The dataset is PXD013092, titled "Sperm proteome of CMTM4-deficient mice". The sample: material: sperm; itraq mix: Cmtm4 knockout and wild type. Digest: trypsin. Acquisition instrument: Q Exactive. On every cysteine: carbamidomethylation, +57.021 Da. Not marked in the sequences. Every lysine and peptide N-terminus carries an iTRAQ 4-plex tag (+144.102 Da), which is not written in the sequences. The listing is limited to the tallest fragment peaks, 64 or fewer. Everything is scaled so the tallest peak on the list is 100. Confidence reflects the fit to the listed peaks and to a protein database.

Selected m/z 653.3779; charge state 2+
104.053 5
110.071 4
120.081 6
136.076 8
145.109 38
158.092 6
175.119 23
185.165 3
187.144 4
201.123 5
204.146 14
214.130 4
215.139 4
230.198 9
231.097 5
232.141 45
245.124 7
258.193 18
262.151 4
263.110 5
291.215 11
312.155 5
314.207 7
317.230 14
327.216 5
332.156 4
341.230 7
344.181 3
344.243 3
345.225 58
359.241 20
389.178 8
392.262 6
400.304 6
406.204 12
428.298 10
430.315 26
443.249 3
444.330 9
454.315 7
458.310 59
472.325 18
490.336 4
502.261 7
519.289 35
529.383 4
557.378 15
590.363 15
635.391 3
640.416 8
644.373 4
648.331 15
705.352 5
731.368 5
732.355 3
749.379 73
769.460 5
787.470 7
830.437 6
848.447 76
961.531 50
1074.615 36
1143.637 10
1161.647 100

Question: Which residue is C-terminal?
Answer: The residue is arginine (R).

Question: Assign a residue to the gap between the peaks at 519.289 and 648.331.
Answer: The peaks are 129.042 apart, matching glutamate (E) with residue mass 129.043.

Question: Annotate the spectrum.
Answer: y1 +R at 175.119, y2 +S at 262.151, y4 +GS at 406.204, y5 +L at 519.289, y6 +E at 648.331, y7 +T at 749.379, y8 +V at 848.447, y9 +L at 961.531, y10 +L at 1074.615, b1 +S at 232.141, b2 +L at 345.225, b3 +L at 458.310, b4 +V at 557.378, b6 +TE at 787.470, y1-NH3 at 158.092, y2-NH3 at 245.124, y3-NH3 at 332.156, y4-NH3 at 389.178, y5-NH3 at 502.261, y7-H2O at 731.368, y7-NH3 at 732.355, y8-H2O at 830.437, b2-H2O at 327.216, b5-H2O at 640.416, b6-H2O at 769.460, a1 at 204.146, a2 at 317.230, a3 at 430.315, a4 at 529.383, precursor-H2O^2 at 644.373, internal VT at 201.123, internal TE at 231.097, internal LVT at 314.207, internal TEL at 344.181, internal LVTE at 443.249, tag ion at 145.109

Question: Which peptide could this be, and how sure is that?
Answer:
1) SLLVTELGSSR, 99%

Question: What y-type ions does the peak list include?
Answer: y1, y2, y4, y5, y6, y7, y8, y9 and y10.

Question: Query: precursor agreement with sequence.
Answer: Calculated m/z: 653.3784; error: -0.7 ppm.